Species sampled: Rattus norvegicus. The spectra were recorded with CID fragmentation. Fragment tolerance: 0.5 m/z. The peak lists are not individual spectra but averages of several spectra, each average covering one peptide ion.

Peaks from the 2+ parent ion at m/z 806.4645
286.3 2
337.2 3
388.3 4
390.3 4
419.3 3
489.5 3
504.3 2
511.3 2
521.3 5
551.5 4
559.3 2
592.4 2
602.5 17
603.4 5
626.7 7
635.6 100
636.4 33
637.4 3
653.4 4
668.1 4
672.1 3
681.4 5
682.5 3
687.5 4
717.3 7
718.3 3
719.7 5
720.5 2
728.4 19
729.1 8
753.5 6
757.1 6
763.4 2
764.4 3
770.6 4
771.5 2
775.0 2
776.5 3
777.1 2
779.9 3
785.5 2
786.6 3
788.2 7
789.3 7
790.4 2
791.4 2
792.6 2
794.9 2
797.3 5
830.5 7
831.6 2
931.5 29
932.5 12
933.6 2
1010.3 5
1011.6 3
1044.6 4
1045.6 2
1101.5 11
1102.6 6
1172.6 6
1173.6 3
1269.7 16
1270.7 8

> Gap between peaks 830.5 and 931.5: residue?
The gap is 101.0, which matches threonine (T), residue mass 101.0.

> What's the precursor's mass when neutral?
In daltons, 1610.914, from (m/z − 1.00728) × 2.

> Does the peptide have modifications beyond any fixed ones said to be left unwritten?
No reportable modification.

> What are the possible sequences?
#1 VGWPAGITLDLVSKR 0.99

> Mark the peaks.
390.3: y3; 511.3: b5; 602.5: y5; 603.4: y5 13C; 635.6: y12^2+; 681.4: b7; 682.5: b7 13C; 717.3: y6; 718.3: y6 13C; 728.4: y13^2+; 764.4: b8-H2O; 830.5: y7; 831.6: y7 13C; 931.5: y8; 932.5: y8 13C; 1044.6: y9; 1045.6: y9 13C; 1101.5: y10; 1102.6: y10 13C; 1172.6: y11; 1173.6: y11 13C; 1269.7: y12; 1270.7: y12 13C

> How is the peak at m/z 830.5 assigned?
m/z: 830.5 | Ion: y7 | Description: the last 7 residues (LDLVSKR), charge 1+

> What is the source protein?
Low-density lipoprotein receptor-related protein 2 (Lrp2, P98158), residues 555 to 569.

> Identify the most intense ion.
What appears at m/z 635.6 is y12^2+, namely the last 12 residues (PAGITLDLVSKR), charge 2+.

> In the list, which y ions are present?
y3, y5, y6, y7, y8, y9, y10, y11, y12 and y13.